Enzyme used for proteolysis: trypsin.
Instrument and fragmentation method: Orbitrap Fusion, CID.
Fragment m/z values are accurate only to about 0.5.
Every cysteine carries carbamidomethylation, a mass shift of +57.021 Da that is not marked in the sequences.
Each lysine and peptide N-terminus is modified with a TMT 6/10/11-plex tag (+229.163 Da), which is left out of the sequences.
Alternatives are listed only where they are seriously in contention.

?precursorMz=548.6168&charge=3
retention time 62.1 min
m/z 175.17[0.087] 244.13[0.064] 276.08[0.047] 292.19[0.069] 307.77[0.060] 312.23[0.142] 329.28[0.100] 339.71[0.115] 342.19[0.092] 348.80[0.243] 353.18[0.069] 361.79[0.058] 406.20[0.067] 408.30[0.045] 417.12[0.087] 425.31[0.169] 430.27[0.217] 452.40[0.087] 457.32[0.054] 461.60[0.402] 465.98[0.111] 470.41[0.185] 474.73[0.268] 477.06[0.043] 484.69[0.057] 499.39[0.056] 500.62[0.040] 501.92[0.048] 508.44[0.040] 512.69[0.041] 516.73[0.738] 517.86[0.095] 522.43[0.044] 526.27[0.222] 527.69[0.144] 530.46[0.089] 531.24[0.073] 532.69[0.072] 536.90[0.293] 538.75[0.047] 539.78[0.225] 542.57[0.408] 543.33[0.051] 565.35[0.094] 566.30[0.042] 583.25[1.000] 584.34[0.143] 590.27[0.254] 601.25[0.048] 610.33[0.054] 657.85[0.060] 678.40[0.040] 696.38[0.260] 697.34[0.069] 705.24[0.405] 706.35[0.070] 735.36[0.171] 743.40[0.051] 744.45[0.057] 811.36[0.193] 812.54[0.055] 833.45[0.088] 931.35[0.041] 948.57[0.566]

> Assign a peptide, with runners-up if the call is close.
VTCDQDLGTLHR, 0.99

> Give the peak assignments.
{"y(1)": 175.17, "y(2)": 312.23, "y(3)": 425.31, "y(4)": 526.27, "y(5)": 583.25, "y(5) 2+": 292.19, "y(6)": 696.38, "y(6) 2+": 348.80, "y(7)": 811.36, "y(7) 2+": 406.20, "y(8) 2+": 470.41, "y(9) 2+": 527.69, "b(1)": 329.28, "b(2)": 430.27, "b(3)": 590.27, "b(4)": 705.24, "b(5)": 833.45, "b(6)": 948.57, "b(6) 2+": 474.73, "b(9) 2+": 610.33, "b(11) 2+": 735.36, "y(5)-H2O": 565.35, "y(6)-H2O": 678.40, "y(6)-H2O 2+": 339.71, "b(6)-NH3": 931.35, "b(9)-H2O 2+": 601.25, "parent-H2O 3+": 542.57, "y(5) M+1": 584.34, "y(6) M+1": 697.34, "b(4) M+1": 706.35, "y(7) M+1": 812.54}

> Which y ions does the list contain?
y1, y2, y3, y4, y5, y6, y7, y8 and y9.